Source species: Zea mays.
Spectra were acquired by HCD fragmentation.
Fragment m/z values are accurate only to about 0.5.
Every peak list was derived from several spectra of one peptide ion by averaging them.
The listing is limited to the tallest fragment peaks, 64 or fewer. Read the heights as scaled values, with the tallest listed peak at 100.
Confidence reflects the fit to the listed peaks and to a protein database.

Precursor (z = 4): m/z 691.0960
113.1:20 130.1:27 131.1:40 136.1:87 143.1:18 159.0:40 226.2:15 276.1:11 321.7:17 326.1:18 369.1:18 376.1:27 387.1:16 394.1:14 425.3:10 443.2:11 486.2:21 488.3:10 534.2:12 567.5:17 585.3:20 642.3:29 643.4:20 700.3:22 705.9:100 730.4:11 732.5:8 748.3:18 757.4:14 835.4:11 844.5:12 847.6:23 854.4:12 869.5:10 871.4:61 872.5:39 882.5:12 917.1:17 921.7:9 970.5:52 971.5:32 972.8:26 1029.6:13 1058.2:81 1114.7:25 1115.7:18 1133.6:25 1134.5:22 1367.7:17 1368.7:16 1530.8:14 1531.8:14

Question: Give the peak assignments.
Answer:
276.1	y2 +EK
486.2	y4 +PL
642.3	y5 +R
321.7	y5++
757.4	y6 +D
871.4	y7 +N
970.5	y8 +V
1133.6	y9 +Y
567.5	y9++
1367.7	y11 +SF
1530.8	y12 +Y
847.6	y13++ +Y
1029.6	y16++ +INH
1058.2	y17++ +G
705.9	y17+++
1114.7	y18++ +I
159.0	b2 +GT
387.1	b4 +LD
534.2	b5 +F
854.4	y7-NH3
369.1	b4-H2O
732.5	b13-H2O++
131.1	a2
136.1	imm. Y
872.5	y7 M+1
971.5	y8 M+1
1134.5	y9 M+1
1368.7	y11 M+1
1531.8	y12 M+1

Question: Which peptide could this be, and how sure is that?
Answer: GTLDFIGINHYYSFYVNDRPLEK (prob. 0.99)

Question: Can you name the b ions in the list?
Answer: b2, b4 and b5.

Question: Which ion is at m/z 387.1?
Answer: That peak, m/z 387.1, is b4: the first 4 residues (GTLD), charge 1+.

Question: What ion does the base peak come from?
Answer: Ion: y17+++. m/z: 705.9. Corresponds to the last 17 residues (GINHYYSFYVNDRPLEK), charge 3+.

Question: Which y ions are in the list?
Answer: y2, y4, y5, y6, y7, y8, y9, y11, y12, y13, y16, y17 and y18.